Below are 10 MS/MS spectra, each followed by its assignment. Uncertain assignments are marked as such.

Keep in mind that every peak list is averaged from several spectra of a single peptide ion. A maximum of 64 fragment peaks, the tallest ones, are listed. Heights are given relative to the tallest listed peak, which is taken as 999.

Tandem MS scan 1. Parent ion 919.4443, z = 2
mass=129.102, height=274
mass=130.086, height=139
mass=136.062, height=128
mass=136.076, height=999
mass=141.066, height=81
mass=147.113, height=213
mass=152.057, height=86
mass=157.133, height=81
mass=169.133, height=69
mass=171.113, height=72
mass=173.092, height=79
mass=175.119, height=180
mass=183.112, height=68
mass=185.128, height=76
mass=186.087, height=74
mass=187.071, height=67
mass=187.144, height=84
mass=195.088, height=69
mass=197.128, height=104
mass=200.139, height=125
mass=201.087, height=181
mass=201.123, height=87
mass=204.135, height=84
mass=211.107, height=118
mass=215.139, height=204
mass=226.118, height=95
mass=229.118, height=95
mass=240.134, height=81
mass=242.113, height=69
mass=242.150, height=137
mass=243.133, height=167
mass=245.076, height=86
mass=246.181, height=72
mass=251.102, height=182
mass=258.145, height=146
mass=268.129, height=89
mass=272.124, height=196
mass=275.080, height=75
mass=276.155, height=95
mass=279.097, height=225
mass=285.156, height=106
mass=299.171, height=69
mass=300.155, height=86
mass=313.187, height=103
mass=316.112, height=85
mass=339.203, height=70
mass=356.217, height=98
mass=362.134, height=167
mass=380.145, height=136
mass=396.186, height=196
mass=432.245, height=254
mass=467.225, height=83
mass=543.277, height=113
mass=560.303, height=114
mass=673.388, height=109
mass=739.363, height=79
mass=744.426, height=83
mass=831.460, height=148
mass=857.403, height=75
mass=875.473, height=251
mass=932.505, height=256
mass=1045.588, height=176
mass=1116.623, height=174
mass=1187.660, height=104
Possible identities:
1. ADYGDEAALTSALQGVEK (prob. 99%)
Modified residues: none; Monoisotopic mass: 1836.8741 Da; Matched intensity: 46%; Bond coverage: 12 of 17; Protein's organism: Escherichia coli
What each peak is: Imm-Y (136.076) | y1-H2O (129.102) | y9 (932.505) | y4 (432.245) | y1 (147.113) | internal-EAA (272.124) | y10 (1045.588) | y11 (1116.623) | y8 (831.460) | y2-H2O (258.145) | y1-NH3 (130.086) | y5 (560.303) | y5-NH3 (543.277) | y6 (673.388) | internal-QGV (285.156) | y12 (1187.660) | internal-ALQ (313.187) | y2 (276.155) | internal-DEA (316.112) | y7 (744.426) | internal-LQG (299.171) | b2 (187.071)

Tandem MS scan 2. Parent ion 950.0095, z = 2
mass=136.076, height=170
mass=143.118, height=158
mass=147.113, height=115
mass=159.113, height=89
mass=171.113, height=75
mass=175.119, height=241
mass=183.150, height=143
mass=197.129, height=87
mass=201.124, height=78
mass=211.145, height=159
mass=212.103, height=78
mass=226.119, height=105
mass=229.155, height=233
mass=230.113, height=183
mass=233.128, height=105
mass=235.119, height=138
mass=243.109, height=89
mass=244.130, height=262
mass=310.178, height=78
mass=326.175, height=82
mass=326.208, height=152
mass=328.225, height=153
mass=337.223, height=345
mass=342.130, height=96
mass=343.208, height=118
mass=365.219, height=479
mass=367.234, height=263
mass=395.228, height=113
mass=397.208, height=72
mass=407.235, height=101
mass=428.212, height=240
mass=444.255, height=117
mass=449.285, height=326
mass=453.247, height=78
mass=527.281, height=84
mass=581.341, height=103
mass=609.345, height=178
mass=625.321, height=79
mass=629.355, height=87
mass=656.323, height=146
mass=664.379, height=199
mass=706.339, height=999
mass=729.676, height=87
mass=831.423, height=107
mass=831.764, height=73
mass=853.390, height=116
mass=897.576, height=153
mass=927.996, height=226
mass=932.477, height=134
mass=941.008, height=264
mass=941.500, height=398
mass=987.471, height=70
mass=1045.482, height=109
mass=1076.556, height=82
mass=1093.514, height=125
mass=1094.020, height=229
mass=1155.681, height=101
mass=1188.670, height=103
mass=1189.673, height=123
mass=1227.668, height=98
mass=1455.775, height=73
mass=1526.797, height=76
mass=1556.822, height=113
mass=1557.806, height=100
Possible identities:
1. ANGLSEAMLDRLALTPAR (prob. 90%)
Modified residues: none; Monoisotopic mass: 1898.0044 Da; Matched intensity: 19%; Bond coverage: 6 of 17; Protein's organism: Escherichia coli
What each peak is: precursor-NH3^2 (941.500) | precursor-H2O^2 (941.008) | y1 (175.119) | y12^2 (664.379) | y8 (897.576) | y3 (343.208) | y4 (444.255) | b15 (1556.822) | b15 M+1 (1557.806) | b3 (243.109) | y14-NH3 (1526.797) | b14 (1455.775)

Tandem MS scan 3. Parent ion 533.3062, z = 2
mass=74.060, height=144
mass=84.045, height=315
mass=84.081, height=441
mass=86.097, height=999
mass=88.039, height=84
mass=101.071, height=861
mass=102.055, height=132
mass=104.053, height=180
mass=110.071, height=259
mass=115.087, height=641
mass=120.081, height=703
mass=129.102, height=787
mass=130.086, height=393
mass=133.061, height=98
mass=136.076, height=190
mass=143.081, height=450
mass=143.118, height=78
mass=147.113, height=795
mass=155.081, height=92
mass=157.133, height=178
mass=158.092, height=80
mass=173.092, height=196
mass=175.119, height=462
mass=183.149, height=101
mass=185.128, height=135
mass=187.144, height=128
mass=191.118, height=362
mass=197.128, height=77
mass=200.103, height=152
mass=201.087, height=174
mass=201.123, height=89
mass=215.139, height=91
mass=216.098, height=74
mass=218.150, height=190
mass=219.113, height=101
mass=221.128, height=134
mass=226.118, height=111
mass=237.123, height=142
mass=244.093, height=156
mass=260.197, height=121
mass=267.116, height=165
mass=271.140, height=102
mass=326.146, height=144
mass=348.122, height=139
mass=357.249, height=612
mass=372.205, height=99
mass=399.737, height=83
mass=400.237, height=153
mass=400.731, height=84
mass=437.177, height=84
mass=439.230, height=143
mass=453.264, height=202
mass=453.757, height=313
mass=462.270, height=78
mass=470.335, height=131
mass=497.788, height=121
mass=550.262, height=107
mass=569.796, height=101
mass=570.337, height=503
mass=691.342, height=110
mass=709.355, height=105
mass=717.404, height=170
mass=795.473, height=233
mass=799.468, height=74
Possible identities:
1. AAQSTHLPLK (prob. 99%)
Modified residues: none; Monoisotopic mass: 1064.5978 Da; Matched intensity: 55%; Bond coverage: 7 of 9; Protein's organism: Escherichia coli
What each peak is: Imm-L/I (86.097) | Imm-Q (101.071) | y1 (147.113) | y1-H2O (129.102) | a2 (115.087) | y3 (357.249) | b2 (143.081) | Imm-K-NH3 (84.081) | y1-NH3 (130.086) | Imm-Q-NH3 (84.045) | y8-NH3^2 (453.757) | Imm-H (110.071) | y7 (795.473) | y8-H2O^2 (453.264) | internal-STH (326.146) | Imm-T (74.060) | internal-STHL (439.230) | y4 (470.335) | y9^2 (497.788) | y2 (260.197) | b3 (271.140) | y8^2 (462.270)

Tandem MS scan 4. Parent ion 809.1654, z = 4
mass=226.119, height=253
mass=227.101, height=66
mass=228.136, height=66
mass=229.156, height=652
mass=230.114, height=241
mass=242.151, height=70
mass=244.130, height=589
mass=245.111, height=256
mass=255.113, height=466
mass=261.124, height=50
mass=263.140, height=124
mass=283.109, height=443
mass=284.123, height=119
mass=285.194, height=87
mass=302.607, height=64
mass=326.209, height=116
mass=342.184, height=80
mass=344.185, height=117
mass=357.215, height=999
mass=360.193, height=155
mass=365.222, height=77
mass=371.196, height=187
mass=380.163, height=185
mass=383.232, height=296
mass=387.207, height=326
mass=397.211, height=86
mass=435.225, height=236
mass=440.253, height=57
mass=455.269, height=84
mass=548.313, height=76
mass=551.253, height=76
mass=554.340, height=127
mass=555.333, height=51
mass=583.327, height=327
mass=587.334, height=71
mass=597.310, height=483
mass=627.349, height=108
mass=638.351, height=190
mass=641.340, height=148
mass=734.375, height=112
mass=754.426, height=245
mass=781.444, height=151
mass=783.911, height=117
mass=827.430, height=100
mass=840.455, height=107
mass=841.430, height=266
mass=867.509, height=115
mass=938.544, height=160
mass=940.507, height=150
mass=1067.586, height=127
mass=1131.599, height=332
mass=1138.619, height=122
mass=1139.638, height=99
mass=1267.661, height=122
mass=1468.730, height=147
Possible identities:
1. AEIGIFVGTMYGN(deam)SLLVAEEAEAILTAQGHK (prob. 90%)
Modified residues: deamidation on N13; Monoisotopic mass: 3232.6326 Da; Matched intensity: 18%; Bond coverage: 12 of 30; Protein's organism: Escherichia coli
What each peak is: y7 (754.426) | b4 (371.196) | y9 (938.544) | y18^2 (940.507) | y6 (641.340) | y10 (1067.586) | y11 (1138.619) | y12 (1267.661) | y15^2 (783.911) | y8 (867.509) | y14^2 (734.375) | y18^3 (627.349) | y16^2 (840.455) | y11 M+1 (1139.638)

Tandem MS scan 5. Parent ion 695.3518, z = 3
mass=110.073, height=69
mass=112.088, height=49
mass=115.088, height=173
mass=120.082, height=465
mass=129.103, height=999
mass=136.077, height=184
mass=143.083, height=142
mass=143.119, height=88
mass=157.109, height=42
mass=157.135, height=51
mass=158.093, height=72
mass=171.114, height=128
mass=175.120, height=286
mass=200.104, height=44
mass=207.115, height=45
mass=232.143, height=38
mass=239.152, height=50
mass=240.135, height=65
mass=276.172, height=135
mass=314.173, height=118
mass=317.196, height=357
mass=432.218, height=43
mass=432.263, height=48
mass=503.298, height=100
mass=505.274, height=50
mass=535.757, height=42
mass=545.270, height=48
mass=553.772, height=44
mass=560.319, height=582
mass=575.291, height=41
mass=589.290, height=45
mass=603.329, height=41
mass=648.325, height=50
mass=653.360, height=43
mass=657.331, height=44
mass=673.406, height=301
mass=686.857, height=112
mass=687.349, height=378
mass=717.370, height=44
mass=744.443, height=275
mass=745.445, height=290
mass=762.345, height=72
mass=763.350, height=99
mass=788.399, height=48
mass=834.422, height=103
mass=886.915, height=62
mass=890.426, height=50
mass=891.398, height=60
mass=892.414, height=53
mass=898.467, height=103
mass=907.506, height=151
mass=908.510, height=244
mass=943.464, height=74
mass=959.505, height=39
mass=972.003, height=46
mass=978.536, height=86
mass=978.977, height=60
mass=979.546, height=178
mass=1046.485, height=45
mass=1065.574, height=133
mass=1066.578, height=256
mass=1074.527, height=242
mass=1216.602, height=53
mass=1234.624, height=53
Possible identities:
1. AAFKN(deam)DDQKSAYALGASLGR (prob. 99%)
Modified residues: deamidation on N5; Monoisotopic mass: 2083.0334 Da; Matched intensity: 39%; Bond coverage: 12 of 19; Protein's organism: Escherichia coli
What each peak is: y6 (560.319) | Imm-F (120.082) | y7 (673.406) | y1 (175.120) | y8 (744.443) | Imm-Y (136.077) | a2 (115.088) | y9 (907.506) | b2 (143.083) | y11 (1065.574) | y5 (503.298) | y10 (978.536) | y1-NH3 (158.093) | b8 (891.398) | b8 M+1 (892.414) | Imm-R-NH3 (112.088) | y4 (432.263) | b11^2 (589.290) | b10^2 (553.772) | y1-H2O (157.109) | y2 (232.143)

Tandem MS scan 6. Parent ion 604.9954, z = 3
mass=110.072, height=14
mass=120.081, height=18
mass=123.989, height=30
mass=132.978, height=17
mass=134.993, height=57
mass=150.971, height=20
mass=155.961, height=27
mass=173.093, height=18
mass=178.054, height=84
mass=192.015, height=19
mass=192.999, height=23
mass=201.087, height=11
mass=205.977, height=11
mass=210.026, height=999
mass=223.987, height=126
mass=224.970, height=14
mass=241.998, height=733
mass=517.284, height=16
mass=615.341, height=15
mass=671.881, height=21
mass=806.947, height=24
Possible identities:
1. AEGNVLSIGHKNGITFR (prob. 60%)
What each peak is: y15^2 (806.947) | y12^2 (671.881) | a2 (173.093) | Imm-F (120.081) | y11^2 (615.341) | Imm-H (110.072) | b2 (201.087)

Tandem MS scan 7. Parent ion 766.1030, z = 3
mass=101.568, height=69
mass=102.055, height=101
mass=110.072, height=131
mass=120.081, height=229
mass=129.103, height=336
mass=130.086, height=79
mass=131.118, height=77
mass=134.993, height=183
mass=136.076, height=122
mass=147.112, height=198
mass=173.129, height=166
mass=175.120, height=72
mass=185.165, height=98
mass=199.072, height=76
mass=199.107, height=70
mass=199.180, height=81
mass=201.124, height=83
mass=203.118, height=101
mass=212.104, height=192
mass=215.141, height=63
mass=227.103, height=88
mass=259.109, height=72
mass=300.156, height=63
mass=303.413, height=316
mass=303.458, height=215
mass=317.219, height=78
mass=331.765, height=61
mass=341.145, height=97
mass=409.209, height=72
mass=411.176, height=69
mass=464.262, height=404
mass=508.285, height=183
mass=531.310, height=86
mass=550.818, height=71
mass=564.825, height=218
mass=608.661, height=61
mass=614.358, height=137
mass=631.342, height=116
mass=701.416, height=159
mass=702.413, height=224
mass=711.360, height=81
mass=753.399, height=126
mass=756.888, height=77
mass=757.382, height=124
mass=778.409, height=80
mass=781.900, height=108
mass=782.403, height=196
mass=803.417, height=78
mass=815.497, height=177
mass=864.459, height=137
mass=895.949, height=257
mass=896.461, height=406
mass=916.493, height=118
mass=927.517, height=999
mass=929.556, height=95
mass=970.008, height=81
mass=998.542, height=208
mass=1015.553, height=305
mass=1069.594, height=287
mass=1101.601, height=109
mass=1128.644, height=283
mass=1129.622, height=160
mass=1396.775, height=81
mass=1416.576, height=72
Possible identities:
1. AGC(cam)SSIKVLVLVAAPEGIAALEK (prob. 90%)
Modified residues: carbamidomethylation on C3; Monoisotopic mass: 2295.2872 Da; Matched intensity: 43%; Bond coverage: 10 of 22; Protein's organism: Escherichia coli
What each peak is: y9 (927.517) | y9^2 (464.262) | y1-H2O (129.103) | b10 (1015.553) | y11 (1069.594) | b11 (1128.644) | b11^2 (564.825) | y10 (998.542) | y1 (147.112) | b10^2 (508.285) | y7 (701.416) | b12^2 (614.358) | b9 (916.493) | Imm-E (102.055) | y5 (531.310) | y1-NH3 (130.086) | b8 (803.417) | internal-EGI (300.156)

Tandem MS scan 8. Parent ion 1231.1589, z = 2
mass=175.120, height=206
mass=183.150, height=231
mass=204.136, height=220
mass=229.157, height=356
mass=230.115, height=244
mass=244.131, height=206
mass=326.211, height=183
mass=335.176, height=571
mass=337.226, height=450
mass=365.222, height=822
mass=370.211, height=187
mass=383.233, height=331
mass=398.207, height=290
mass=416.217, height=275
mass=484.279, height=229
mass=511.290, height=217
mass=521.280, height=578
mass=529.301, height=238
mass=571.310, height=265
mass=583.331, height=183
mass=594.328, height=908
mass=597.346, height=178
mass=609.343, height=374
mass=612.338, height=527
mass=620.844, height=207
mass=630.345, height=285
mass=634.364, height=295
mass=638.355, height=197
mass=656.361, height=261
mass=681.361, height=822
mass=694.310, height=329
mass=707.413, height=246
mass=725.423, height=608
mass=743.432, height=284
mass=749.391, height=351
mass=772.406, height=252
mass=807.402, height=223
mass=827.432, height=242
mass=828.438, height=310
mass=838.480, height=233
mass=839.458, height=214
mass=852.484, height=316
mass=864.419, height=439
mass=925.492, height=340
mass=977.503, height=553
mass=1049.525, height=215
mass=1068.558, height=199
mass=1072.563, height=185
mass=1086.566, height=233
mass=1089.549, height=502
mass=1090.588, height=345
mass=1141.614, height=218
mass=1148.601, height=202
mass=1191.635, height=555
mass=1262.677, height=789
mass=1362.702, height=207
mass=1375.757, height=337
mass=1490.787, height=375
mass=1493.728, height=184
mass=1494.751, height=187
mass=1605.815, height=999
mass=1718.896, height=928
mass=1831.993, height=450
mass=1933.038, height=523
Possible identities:
1. AGSSLLTLLDDIATLLDDISVMGK (prob. 99%)
Modified residues: none; Monoisotopic mass: 2460.3033 Da; Matched intensity: 50%; Bond coverage: 17 of 23; Protein's organism: Escherichia coli
What each peak is: y15 (1605.815) | y16 (1718.896) | y12 (1262.677) | b8-H2O (725.423) | y5 (521.280) | y3 (335.176) | y11 (1191.635) | y9 (977.503) | b7-H2O (612.338) | y18 (1933.038) | y17 (1831.993) | y8 (864.419) | y14 (1490.787) | y7 (749.391) | y10 (1090.588) | y13 (1375.757) | y6 (634.364) | b5-H2O (398.207) | b7 (630.345) | b8 (743.432) | b5 (416.217) | b6 (529.301) | b11 (1086.566) | y2 (204.136) | b6-H2O (511.290) | b11-H2O (1068.558)

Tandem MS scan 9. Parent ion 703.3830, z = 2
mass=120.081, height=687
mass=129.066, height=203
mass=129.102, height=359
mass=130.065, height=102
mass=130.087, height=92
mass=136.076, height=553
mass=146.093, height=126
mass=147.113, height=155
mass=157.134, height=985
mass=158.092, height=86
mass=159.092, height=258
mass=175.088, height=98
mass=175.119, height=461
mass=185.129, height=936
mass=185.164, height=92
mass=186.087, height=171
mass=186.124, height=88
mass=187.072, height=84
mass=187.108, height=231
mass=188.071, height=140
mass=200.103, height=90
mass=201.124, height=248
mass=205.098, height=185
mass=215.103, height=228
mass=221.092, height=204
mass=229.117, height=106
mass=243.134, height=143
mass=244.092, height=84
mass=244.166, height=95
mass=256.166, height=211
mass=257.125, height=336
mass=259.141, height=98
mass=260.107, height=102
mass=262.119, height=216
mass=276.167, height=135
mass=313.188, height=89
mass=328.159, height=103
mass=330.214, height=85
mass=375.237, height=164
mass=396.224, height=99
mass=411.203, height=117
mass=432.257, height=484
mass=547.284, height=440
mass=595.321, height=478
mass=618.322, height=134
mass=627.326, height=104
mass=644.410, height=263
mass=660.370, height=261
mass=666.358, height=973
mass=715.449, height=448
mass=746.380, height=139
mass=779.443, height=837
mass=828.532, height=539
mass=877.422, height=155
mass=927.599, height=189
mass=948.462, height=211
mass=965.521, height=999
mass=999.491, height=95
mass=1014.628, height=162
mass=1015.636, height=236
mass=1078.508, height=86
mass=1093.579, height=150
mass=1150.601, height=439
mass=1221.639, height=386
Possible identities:
1. ALAGQWLAYGVTR (prob. 99%)
Modified residues: none; Monoisotopic mass: 1404.7514 Da; Matched intensity: 58%; Bond coverage: 11 of 12
What each peak is: y8 (965.521) | a2 (157.134) | y6 (666.358) | b2 (185.129) | y7 (779.443) | Imm-Y (136.076) | y4 (432.257) | y5 (595.321) | y1 (175.119) | y10 (1150.601) | y11 (1221.639) | internal-AGQ (257.125) | Imm-W (159.092) | internal-VT (201.124) | b3 (256.166) | internal-YG (221.092) | internal-AG (129.066) | internal-GQ (186.087) | y3 (375.237) | y9 (1093.579) | y2 (276.167) | b6 (627.326) | y2-NH3 (259.141) | b4 (313.188) | y1-NH3 (158.092)

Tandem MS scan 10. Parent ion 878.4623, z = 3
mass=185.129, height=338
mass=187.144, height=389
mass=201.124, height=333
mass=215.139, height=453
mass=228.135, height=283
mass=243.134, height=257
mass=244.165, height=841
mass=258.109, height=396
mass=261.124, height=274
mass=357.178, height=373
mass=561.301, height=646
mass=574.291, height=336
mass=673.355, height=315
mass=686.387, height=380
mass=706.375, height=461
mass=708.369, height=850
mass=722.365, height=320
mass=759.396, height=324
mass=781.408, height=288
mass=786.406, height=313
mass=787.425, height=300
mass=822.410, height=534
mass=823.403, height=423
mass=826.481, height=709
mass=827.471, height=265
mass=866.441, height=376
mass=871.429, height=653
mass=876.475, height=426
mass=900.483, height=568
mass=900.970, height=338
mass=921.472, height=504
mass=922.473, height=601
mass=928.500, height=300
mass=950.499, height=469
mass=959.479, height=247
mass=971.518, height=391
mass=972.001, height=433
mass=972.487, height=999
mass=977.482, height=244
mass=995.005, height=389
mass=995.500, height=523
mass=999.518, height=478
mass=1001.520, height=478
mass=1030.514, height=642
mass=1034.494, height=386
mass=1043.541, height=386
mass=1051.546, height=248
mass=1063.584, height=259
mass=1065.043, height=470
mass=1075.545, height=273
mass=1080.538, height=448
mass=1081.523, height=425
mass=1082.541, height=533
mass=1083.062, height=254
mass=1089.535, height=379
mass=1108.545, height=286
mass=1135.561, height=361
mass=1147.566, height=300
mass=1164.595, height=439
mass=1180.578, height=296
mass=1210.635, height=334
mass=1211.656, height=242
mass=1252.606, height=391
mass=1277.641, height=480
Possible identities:
1. ADAVLHDTPNILYFIKTAGNGQFK (prob. 90%)
Modified residues: none; Monoisotopic mass: 2632.3649 Da; Matched intensity: 18%; Bond coverage: 11 of 23; Protein's organism: Escherichia coli
What each peak is: y8 (822.410) | y19^2 (1082.541) | y9 (950.499) | b8 (823.403) | b3 (258.109) | b10 (1034.494) | b4 (357.178) | b11^2 (574.291) | y11 (1210.635) | b7 (722.365) | b11 (1147.566) | y10 (1063.584) | y11 M+1 (1211.656)

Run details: Sample from Escherichia coli. MS/MS fragmentation: HCD.